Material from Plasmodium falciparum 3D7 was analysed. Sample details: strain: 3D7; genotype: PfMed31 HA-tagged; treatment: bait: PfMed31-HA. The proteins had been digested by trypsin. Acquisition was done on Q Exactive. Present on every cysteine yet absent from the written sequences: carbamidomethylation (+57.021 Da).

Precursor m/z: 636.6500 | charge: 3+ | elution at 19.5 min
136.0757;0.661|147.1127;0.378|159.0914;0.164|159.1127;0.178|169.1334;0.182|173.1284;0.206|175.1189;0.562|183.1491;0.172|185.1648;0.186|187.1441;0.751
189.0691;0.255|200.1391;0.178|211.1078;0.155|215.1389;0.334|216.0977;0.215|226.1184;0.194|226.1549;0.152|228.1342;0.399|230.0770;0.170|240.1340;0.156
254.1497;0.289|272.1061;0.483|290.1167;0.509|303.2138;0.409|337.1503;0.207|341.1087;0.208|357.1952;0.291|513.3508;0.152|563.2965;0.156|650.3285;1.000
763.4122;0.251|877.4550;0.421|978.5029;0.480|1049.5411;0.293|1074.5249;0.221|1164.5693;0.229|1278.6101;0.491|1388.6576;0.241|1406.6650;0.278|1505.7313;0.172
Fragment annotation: 175.12: y1; 187.14: internal TI-CO; 189.07: b2; 200.14: internal VQ-CO; 215.14: internal TI; 216.10: internal TN; 228.13: internal VQ; 230.08: internal ND; 272.11: b3-H2O; 290.12: b3; 303.21: y2; 563.30: y4; 650.33: y5; 763.41: y6; 877.46: y7; 978.50: y8; 1049.54: y9; 1164.57: y10; 1278.61: y11; 1388.66: y12-H2O; 1406.67: y12; 1505.73: y13
Top hit: MGTIVQNDATNISMEKR, confident
Elemental formula: C77H134N24O28S2
Share of listed intensity explained: 67%
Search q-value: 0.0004
From protein: 30S ribosomal protein S9, putative (PF3D7_1413400, Q8ILW1)
Measured neutral mass: 1906.928 Da
Stretches of unproven order: M1-G2, M14-E15